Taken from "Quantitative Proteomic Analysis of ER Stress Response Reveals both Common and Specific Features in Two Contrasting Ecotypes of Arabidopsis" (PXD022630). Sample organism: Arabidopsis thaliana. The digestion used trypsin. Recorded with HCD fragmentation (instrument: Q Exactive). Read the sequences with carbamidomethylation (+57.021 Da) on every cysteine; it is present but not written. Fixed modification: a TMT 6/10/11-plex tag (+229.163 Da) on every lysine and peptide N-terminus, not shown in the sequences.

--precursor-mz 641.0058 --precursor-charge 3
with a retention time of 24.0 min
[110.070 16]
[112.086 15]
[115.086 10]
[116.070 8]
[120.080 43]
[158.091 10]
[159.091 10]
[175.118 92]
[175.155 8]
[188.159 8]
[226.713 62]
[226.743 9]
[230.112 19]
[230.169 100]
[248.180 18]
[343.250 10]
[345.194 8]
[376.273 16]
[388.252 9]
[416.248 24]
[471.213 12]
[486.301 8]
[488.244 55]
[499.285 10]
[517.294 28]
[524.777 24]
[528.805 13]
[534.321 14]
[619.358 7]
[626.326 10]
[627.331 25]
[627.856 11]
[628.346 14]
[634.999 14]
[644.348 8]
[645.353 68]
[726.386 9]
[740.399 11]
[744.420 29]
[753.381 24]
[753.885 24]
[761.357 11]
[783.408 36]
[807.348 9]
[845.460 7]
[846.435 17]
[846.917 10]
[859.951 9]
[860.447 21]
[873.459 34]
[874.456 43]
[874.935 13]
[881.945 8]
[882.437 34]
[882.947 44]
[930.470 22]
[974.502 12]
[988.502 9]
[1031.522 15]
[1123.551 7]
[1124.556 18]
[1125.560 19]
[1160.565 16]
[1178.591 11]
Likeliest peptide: WTQVETFGVRPSER
Confidence: secure, 99%
Modified residues: only the fixed ones | Monoisotopic mass: 1920.0057 Da | Precursor mass error: -5.2 ppm | Explained intensity: 57% | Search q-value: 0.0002 | Measured neutral mass: 1919.996 Da | Order taken from the database: F7-G8, P11-E13
Identified fragments: [(112.086, "R-NH3 immonium"), (120.080, "F immonium"), (158.091, "y1-NH3+"), (159.091, "W immonium"), (175.118, "y1+"), (230.112, "TQ internal"), (230.169, "tag ion"), (388.252, "a1+"), (416.248, "b1+"), (471.213, "y4-NH3+"), (488.244, "y4+"), (499.285, "b2-H2O+"), (517.294, "b2+"), (524.777, "y9++"), (626.326, "y5-H2O+"), (634.999, "p-H2O+++"), (644.348, "y5+"), (645.353, "b3+"), (744.420, "b4+"), (753.381, "y13++"), (753.885, "y13++ iso1"), (783.408, "y7-NH3+"), (845.460, "a5+"), (873.459, "b5+"), (930.470, "y8-NH3+"), (974.502, "b6+"), (1031.522, "y9-NH3+"), (1178.591, "b8+")]